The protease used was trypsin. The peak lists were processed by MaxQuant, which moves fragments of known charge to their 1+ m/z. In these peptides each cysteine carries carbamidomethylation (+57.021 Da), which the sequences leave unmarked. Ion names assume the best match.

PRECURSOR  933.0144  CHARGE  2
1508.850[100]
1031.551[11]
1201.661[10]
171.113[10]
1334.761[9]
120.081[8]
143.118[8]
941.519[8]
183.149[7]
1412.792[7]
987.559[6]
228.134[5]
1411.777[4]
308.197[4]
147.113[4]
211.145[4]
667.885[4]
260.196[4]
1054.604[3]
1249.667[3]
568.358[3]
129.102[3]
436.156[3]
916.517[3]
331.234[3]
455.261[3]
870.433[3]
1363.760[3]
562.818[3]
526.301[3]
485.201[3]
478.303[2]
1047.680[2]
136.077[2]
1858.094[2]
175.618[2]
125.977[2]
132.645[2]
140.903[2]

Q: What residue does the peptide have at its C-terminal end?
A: K, lysine.

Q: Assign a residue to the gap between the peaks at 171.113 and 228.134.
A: Difference 57.021, in line with glycine (G) (residue mass 57.021).

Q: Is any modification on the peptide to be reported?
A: No, none to report.

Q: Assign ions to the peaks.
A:
y1 147.113
y2 260.196
y3 331.234
y4 478.303
y9 941.519
y10 1054.604
y11 1201.661
y14 1508.850
b2 171.113
b3 228.134
y1-H2O 129.102
a2 143.118
int(PL-CO) 183.149
int(PL) 211.145
int(PPL) 308.197
F immonium 120.081

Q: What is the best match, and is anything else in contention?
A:
- AVGEPPLFLASSAFFAIK: 99%

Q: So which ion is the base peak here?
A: Identity of m/z 1508.850: y14 - the last 14 residues (PPLFLASSAFFAIK), charge 1+.

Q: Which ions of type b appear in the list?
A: b2 and b3.